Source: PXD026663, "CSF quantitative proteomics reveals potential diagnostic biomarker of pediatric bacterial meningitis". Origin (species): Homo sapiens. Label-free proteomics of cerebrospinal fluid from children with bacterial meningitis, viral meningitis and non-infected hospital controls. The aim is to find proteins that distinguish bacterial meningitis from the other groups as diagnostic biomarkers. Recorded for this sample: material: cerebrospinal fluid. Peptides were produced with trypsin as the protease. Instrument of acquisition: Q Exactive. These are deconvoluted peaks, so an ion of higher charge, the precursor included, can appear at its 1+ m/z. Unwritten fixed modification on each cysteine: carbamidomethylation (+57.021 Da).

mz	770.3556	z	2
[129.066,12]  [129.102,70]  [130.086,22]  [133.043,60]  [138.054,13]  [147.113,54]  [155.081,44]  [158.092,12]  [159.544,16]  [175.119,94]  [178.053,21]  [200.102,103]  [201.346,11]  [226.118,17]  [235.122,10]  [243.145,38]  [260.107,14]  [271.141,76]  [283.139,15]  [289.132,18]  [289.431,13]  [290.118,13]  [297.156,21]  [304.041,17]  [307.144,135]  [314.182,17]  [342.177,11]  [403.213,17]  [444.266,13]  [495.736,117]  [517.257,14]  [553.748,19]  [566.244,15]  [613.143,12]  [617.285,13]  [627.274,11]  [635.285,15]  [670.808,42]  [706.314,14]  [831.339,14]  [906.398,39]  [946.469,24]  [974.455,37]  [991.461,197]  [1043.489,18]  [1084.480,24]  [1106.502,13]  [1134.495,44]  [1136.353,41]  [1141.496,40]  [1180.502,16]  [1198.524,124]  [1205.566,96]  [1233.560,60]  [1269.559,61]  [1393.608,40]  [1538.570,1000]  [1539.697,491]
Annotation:
ion	m/z
y1	147.113
y9	1084.480
y10	1141.496
y11	1198.524
b3	342.177
b7	706.314
b13	1393.608
y1-H2O	129.102
y1-NH3	130.086
a3	314.182
parent	1539.697
Putative peptide: LNNGGSYN[Deamidated]AWSVEK, 50%; PGAQKKCYANDCK, 15%